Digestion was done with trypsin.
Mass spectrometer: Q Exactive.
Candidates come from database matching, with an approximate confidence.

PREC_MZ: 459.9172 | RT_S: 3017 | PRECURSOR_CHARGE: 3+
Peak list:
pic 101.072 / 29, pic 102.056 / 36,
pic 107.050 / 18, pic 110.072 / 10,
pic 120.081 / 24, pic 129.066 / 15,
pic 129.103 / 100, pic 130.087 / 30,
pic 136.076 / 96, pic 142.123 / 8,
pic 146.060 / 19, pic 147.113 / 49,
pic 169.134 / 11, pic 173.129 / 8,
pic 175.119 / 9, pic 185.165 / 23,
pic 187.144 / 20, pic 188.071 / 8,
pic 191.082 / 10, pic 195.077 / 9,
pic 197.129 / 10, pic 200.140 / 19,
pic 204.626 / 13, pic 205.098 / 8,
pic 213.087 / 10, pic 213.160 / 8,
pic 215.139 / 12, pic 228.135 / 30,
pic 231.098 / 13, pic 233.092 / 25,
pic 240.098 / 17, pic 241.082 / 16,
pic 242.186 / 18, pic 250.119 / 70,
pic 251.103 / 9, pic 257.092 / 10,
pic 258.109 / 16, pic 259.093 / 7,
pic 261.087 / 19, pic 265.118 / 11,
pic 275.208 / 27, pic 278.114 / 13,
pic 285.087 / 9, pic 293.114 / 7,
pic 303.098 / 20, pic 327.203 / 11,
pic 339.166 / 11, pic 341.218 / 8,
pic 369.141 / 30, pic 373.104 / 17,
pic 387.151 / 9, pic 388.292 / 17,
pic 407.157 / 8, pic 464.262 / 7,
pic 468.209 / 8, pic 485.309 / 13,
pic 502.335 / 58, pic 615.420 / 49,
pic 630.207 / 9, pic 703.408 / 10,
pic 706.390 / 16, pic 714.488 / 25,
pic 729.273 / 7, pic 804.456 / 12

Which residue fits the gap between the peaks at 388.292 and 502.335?
It works out to 114.043, which fits asparagine (N) (residue mass 114.043).

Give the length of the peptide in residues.
It contains 11 residues.

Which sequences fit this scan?
NYEEQVINLKK (firm)

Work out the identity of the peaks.
- 147.113: y(1)
- 275.208: y(2)
- 388.292: y(3)
- 502.335: y(4)
- 615.420: y(5)
- 714.488: y(6)
- 278.114: b(2)
- 407.157: b(3)
- 129.103: y(1)-H2O
- 130.087: y(1)-NH3
- 485.309: y(4)-NH3
- 261.087: b(2)-NH3
- 250.119: a(2)
- 327.203: int(VIN)
- 341.218: int(QVI)
- 369.141: int(EEQ-H2O)
- 387.151: int(EEQ)
- 101.072: immonium Q
- 102.056: immonium E
- 136.076: immonium Y